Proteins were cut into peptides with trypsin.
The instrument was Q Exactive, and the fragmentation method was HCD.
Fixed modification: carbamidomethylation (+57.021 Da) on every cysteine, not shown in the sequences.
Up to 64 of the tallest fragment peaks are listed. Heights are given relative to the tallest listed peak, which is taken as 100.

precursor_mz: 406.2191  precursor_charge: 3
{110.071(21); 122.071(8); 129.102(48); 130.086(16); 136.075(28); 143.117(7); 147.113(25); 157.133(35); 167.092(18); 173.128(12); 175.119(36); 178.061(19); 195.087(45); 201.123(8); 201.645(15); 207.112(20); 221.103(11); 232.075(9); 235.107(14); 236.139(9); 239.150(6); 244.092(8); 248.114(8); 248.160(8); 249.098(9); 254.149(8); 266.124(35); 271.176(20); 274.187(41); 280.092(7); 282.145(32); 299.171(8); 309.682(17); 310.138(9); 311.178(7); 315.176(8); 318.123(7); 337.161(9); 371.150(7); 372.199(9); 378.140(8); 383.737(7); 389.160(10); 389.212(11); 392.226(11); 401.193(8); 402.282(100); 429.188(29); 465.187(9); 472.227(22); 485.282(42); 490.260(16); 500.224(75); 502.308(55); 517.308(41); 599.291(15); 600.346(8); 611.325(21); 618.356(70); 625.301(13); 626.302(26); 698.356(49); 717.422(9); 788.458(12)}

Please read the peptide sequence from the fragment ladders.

The neutral mass is 1215.635 Da for the 3+ precursor at m/z 406.2191.

Here is the y series, read from the C-terminus and starting from water plus a proton (19.018):
y1 147.113: +128.095 = K
y3 402.282: +255.169 = a gap consistent with R + V
y4 517.308: +115.026 = D
y5 618.356: +101.048 = T
y6 717.422: +99.066 = V
y7 788.458: +71.036 = A
Last y ion to whole peptide (MH+): 428.18 = an unread stretch

From the N-terminus, the b series, with one proton (1.007) as its origin:
b2 195.087: +194.080 = a gap consistent with G + H
b3 266.124: +71.037 = A
b4 429.188: +163.064 = Y
b5 500.224: +71.036 = A
b6 599.291: +99.067 = V

Combined: [gap 194.080]AYAVTD[gap 255.169]K. These steps give only the mass of each gap.

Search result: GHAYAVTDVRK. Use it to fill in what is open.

194.080 = GH (calculated 194.080)
255.169 = VR (calculated 255.170)
Calculated mass 1215.636 Da; observed 1215.635 Da.

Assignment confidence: 99%
Interpreted peaks: immonium H 110.071, y1-H2O 129.102, y1-NH3 130.086, immonium Y 136.075, y1 147.113, a2 167.092, VT-CO internal 173.128, b2 195.087, VT internal 201.123, y3++ 201.645, AY-CO internal 207.112, AY internal 235.107, b3-H2O 248.114, b3 266.124, y5++ 309.682, a4 401.193, y3 402.282, b4 429.188, a5 472.227, b5 500.224, y4 517.308, b6 599.291, y5-H2O 600.346, y5 618.356, y6 717.422, y7 788.458